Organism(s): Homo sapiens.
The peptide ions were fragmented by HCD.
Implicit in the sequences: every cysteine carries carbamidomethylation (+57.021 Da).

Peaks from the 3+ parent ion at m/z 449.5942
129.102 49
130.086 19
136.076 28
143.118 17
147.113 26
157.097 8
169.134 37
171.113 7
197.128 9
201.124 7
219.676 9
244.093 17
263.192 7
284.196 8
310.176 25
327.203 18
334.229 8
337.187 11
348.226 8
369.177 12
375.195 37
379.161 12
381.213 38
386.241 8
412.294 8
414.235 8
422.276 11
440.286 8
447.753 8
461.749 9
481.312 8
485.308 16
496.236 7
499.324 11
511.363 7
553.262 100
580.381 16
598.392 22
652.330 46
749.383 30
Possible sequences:
* VKGIISPVGDAYK (99%)
Elemental formula: C62H103N15O18
Monoisotopic mass: 1345.7606 Da
Taxon: Homo sapiens
Precursor neutral mass: 1345.761 Da
Order taken from the database: V1-I5
Labelled peaks: 147.11 y1 | 310.18 y2 | 381.21 y3 | 496.24 y4 | 553.26 y5 | 652.33 y6 | 749.38 y7 | 375.20 y7++ | 511.36 b5 | 598.39 b6 | 348.23 b7++ | 129.10 y1-H2O | 130.09 y1-NH3 | 580.38 b6-H2O | 143.12 internal-GI-CO | 157.10 internal-VG | 169.13 internal-PV-CO | 171.11 internal-GI | 197.13 internal-PV | 201.12 internal-IS | 244.09 internal-GDA | 284.20 internal-GII | 369.18 internal-PVGD | 412.29 internal-KGII | 136.08 imm. Y